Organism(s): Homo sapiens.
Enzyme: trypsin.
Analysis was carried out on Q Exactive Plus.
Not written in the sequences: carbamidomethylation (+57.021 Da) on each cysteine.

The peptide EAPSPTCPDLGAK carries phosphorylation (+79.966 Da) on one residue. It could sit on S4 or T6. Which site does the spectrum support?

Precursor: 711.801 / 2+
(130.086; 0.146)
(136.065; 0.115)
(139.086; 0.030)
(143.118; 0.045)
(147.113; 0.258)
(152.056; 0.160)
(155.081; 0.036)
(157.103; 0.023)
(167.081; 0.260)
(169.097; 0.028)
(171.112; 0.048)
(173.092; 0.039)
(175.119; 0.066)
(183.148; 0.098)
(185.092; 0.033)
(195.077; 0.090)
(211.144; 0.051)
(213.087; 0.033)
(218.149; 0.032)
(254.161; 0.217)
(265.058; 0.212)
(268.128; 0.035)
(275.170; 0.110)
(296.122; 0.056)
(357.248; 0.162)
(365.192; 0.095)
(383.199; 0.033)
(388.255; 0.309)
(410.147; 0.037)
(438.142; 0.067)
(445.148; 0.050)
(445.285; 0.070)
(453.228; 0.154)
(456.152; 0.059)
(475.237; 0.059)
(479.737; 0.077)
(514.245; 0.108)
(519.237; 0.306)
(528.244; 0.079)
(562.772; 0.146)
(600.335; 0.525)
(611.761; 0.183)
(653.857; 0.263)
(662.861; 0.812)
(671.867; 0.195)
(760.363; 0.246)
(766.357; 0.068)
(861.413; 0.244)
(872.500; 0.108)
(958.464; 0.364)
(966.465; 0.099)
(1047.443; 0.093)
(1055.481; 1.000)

The modification is assigned to S4: EAPS(ph)PTCPDLGAK. The signal assigned to y9++ at 479.737, y8 at 861.413 and y9 at 958.464 is compatible with S4 and not with T6.

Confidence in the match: almost certain, 99%
Assigned peaks:
y6	600.34
y9	958.46
y4	388.26
y1	147.11
y7	760.36
y8	861.41
y11++	611.76
y1-NH3	130.09
y11-H3PO4++	562.77
y3	275.17
y10-H3PO4++	514.25
y9++	479.74
a2	173.09
y2	218.15